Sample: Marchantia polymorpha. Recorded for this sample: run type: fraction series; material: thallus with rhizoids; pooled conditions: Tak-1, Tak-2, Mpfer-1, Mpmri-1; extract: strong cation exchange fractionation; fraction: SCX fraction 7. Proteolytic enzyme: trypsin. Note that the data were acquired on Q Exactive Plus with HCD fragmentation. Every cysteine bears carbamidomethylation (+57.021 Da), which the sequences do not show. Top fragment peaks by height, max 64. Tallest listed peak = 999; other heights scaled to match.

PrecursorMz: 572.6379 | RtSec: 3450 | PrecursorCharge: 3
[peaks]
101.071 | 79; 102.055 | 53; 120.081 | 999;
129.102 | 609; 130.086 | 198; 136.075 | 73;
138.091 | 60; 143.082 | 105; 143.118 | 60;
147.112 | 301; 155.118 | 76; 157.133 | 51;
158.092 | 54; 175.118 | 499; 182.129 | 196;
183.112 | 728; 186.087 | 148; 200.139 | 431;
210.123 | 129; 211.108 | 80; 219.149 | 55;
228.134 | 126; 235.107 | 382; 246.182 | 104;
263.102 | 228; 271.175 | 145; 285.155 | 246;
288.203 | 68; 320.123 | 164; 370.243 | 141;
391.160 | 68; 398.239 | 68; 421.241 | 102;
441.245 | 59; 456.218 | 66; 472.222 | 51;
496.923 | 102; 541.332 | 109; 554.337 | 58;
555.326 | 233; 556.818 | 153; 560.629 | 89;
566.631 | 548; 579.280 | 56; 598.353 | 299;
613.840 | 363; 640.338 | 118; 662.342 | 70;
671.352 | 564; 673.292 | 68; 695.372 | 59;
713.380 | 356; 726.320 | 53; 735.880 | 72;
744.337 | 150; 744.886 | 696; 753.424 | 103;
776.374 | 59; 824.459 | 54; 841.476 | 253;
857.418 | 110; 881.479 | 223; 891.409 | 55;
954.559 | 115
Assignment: QVFDNSAIKDGPPTVK - 99%
PTMs: none | Error: +1.7 ppm | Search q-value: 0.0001 | Residues the ladder does not order: Q1-V2, S6-A7, P12-T14
What each peak is:
| m/z | ion |
|---|---|
| 101.071 | a1 |
| 120.081 | imm(F) |
| 129.102 | y1-H2O |
| 130.086 | y1-NH3 |
| 147.112 | y1 |
| 200.139 | a2 |
| 210.123 | b2-H2O |
| 211.108 | b2-NH3 |
| 228.134 | b2 |
| 246.182 | y2 |
| 421.241 | y8^2+ |
| 472.222 | b4-H2O |
| 496.923 | y14^3+ |
| 541.332 | y5 |
| 556.818 | y11^2+ |
| 566.631 | p-H2O^3+ |
| 579.280 | b11-H2O^2+ |
| 598.353 | y6 |
| 613.840 | y12^2+ |
| 662.342 | y13-H2O^2+ |
| 671.352 | y13^2+ |
| 673.292 | b6-H2O |
| 695.372 | y7-H2O |
| 713.380 | y7 |
| 735.880 | y14-H2O^2+ |
| 744.886 | y14^2+ |
| 841.476 | y8 |
| 857.418 | b8-H2O |
| 954.559 | y9 |
Another precursor seems to contribute: DFGALALHGDK/2 at m/z 572.29, with b2 263.102, b3 320.123, b4 391.160, y4 456.218, y6 640.338, y7 753.424, y8 824.459, y9 881.479